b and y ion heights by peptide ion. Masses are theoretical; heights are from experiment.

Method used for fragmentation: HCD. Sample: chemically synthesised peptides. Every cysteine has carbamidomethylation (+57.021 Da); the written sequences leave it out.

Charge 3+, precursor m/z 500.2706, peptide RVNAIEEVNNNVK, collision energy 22
147.11 <7> = y1
221.13 <3> = b4^2
246.18 <3> = y2
256.18 <1> = b2
277.67 <16> = b5^2
294.66 <4> = y5^2
342.20 <11> = b6^2
344.19 <13> = y6^2
360.22 <3> = y3
370.22 <5> = b3
406.72 <15> = b7^2
408.71 <4> = y7^2
441.26 <100> = b4
456.25 <3> = b8^2
473.24 <8> = y8^2
474.27 <11> = y4
513.27 <1> = b9^2
529.78 <1> = y9^2
554.34 <64> = b5
570.29 <2> = b10^2
588.31 <68> = y5
627.32 <4> = b11^2
676.85 <5> = b12^2
683.38 <33> = b6
687.38 <32> = y6
812.43 <43> = b7
816.42 <33> = y7
911.49 <3> = b8
945.46 <41> = y8
1025.54 <1> = b9

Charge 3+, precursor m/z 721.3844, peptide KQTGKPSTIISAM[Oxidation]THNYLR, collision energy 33
175.12 <69> = y1
257.16 <34> = b2
402.21 <23> = y6^2
415.23 <24> = b4
451.27 <40> = y3
543.32 <34> = b5
554.76 <28> = y9^2
611.31 <38> = y10^2
702.37 <79> = y5
803.42 <69> = y6
810.41 <41> = y14^2
953.50 <24> = y17^2
1017.53 <32> = y18^2
1108.52 <100> = y9
1221.60 <29> = y10

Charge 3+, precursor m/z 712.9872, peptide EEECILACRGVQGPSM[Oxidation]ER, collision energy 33
175.12 <7> = y1
259.09 <15> = b2
304.16 <2> = y2
318.14 <3> = y5^2
346.66 <2> = y6^2
388.14 <5> = b3
538.23 <2> = y4
548.17 <4> = b4
566.78 <4> = y10^2
635.28 <6> = y5
646.80 <25> = y11^2
661.25 <2> = b5
682.31 <71> = y12^2
692.30 <13> = y6
738.86 <100> = y13^2
795.40 <35> = y14^2
820.36 <8> = y7
875.41 <22> = y15^2
939.93 <22> = y16^2
976.45 <3> = y9
1004.46 <1> = y17^2

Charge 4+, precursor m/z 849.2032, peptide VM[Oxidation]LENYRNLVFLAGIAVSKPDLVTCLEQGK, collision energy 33
147.11 <30> = y1
204.13 <28> = y2
247.11 <58> = b2
332.19 <37> = y3
360.20 <19> = b3
461.24 <29> = y4
489.24 <8> = b4
518.75 <54> = b8^2
574.32 <19> = y5
575.29 <94> = b9^2
624.82 <60> = b10^2
630.32 <22> = y11^2
694.37 <23> = y12^2
698.36 <30> = b11^2
734.35 <19> = y6
737.88 <25> = y13^2
787.42 <23> = y14^2
822.93 <47> = y15^2
835.40 <38> = y7
875.47 <11> = b15^2
879.48 <22> = y16^2
907.99 <67> = y17^2
934.47 <20> = y8
943.51 <65> = y18^2
1047.55 <14> = y9
1073.58 <38> = y20^2
1149.57 <35> = b9
1248.64 <34> = b10
1259.63 <100> = y11
1387.72 <13> = y12
1474.76 <18> = y13

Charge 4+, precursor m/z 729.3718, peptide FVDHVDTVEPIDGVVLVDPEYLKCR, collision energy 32
175.12 <30> = y1
335.15 <11> = y2
457.22 <6> = b8^2
463.24 <9> = y3
483.25 <100> = y7^2
499.23 <20> = b4
521.75 <9> = b9^2
540.76 <24> = y8^2
570.27 <10> = b10^2
590.29 <35> = y9^2
598.30 <33> = b5
625.00 <33> = y16^3
646.84 <46> = y10^2
696.37 <63> = y11^2
712.84 <8> = b13^2
713.33 <29> = b6
739.39 <14> = y5
774.42 <34> = y13^2
814.37 <37> = b7
831.93 <38> = y14^2
868.43 <15> = y6
868.45 <15> = b16^2
888.47 <15> = y15^2
913.44 <29> = b8
937.00 <19> = y16^2
965.49 <83> = y7
1001.52 <11> = y17^2
1042.48 <70> = b9
1080.51 <34> = y8
1179.58 <24> = y9
1292.67 <12> = y10

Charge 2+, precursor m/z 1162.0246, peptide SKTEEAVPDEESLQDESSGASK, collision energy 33
216.13 <11> = b2
234.14 <5> = y2
317.18 <5> = b3
362.20 <5> = y4
446.22 <5> = b4
449.24 <5> = y5
536.27 <9> = y6
575.27 <7> = b5
646.30 <17> = b6
665.31 <12> = y7
745.37 <35> = b7
780.34 <10> = y8
908.40 <7> = y9
1021.48 <7> = y10
1108.51 <10> = y11
1237.55 <5> = y12
1366.60 <9> = y13
1578.68 <100> = y15
1677.74 <6> = y16
1748.78 <4> = y17

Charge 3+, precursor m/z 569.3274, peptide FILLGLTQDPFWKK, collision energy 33
147.11 <16> = y1
261.16 <98> = b2
275.21 <23> = y2
353.21 <12> = y5^2
374.24 <26> = b3
461.29 <17> = y3
474.75 <3> = y7^2
487.33 <2> = b4
525.27 <25> = y8^2
544.35 <3> = b5
581.82 <10> = y9^2
608.36 <7> = y4
610.33 <71> = y10^2
666.87 <60> = y11^2
705.41 <100> = y5
723.41 <74> = y12^2
779.95 <7> = y13^2
820.44 <25> = y6
948.49 <23> = y7
1049.54 <47> = y8
1162.63 <5> = y9
1219.65 <38> = y10
1332.73 <3> = y11

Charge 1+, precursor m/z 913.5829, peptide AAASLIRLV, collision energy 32
143.08 <4> = b2
214.12 <11> = b3
231.17 <5> = y2
301.15 <28> = b4
387.27 <21> = y3
414.23 <65> = b5
500.36 <14> = y4
527.32 <27> = b6
613.44 <7> = y5
683.42 <100> = b7
700.47 <6> = y6
771.51 <5> = y7
796.50 <37> = b8

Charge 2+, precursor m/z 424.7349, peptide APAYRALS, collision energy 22
106.05 <2> = y1
169.10 <10> = b2
219.13 <1> = y2
240.13 <2> = b3
280.15 <1> = b5^2
315.67 <1> = b6^2
340.69 <1> = y6^2
372.21 <10> = b7^2
389.22 <100> = y7^2
403.20 <1> = b4
446.27 <2> = y4
559.30 <1> = b5
609.34 <9> = y5
630.34 <2> = b6
680.37 <37> = y6
743.42 <3> = b7
777.43 <7> = y7

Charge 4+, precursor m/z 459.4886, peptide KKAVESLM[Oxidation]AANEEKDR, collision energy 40
129.10 <71> = b2^2
175.12 <100> = y1
209.62 <4> = y3^2
257.20 <18> = b2
274.15 <5> = y4^2
278.68 <2> = b5^2
290.15 <50> = y2
322.19 <5> = b6^2
328.23 <9> = b3
338.67 <4> = y5^2
378.73 <3> = b7^2
395.69 <38> = y6^2
418.24 <61> = y3
427.30 <12> = b4
431.21 <63> = y7^2
452.25 <3> = b8^2
466.73 <71> = y8^2
540.24 <38> = y9^2
547.28 <72> = y4
556.35 <11> = b5
596.78 <3> = y10^2
643.38 <35> = b6
676.33 <52> = y5
756.46 <12> = b7
790.37 <95> = y6
861.41 <72> = y7
932.44 <38> = y8
1079.48 <2> = y9

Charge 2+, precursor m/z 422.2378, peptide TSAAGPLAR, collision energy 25
175.12 <39> = y1
189.09 <36> = b2
228.65 <6> = y4^2
257.16 <8> = y5^2
260.12 <24> = b3
292.68 <5> = y6^2
328.20 <9> = y7^2
331.16 <8> = b4
371.71 <2> = y8^2
456.29 <29> = y4
513.31 <85> = y5
584.35 <81> = y6
655.39 <100> = y7
742.42 <16> = y8